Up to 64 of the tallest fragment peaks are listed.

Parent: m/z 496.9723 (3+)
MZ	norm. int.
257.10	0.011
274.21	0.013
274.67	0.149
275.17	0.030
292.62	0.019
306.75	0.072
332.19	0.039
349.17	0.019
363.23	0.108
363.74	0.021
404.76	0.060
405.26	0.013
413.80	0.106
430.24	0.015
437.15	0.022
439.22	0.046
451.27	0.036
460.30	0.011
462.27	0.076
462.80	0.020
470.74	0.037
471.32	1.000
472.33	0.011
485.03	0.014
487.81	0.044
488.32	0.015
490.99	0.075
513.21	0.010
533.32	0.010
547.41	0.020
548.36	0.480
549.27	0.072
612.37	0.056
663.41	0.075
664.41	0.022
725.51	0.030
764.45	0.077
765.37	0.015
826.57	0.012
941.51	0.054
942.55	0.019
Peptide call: (tmtpro)-HAVLTDPK(tmtpro), probability 99%
PTMs: a TMTpro tag on the N-terminus and a TMTpro tag on K8
Chemical formula: C55[13C]14H115N13[15N]4O18
Calculated monoisotopic mass: 1487.8957 Da
Bonds covered: 5 of 7
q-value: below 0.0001
Measured neutral mass: 1487.895 Da
Order not fixed by the main ion series: H1-V3
Assignments: y2++ = 274.67 | b3++ = 306.75 | y3++ = 332.19 | b4++ = 363.23 | b5-H2O++ = 404.76 | b5++ = 413.80 | y5++ = 439.22 | y1 = 451.27 | b6-H2O++ = 462.27 | b6++ = 471.32 | parent-H2O+++ = 490.99 | y2 = 548.36 | y2 iso1 = 549.27 | b3 = 612.37 | y3 = 663.41 | y3 iso1 = 664.41 | b4 = 725.51 | y4 = 764.45 | y4 iso1 = 765.37 | b6 = 941.51 | b6 iso1 = 942.55

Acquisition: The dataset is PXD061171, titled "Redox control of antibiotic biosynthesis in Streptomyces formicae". Taxon: Streptomyces formicae. The sample was digested using trypsin. MS/MS on Orbitrap Eclipse, fragmentation by CID. MS2 resolution: low (0.5 m/z tolerance).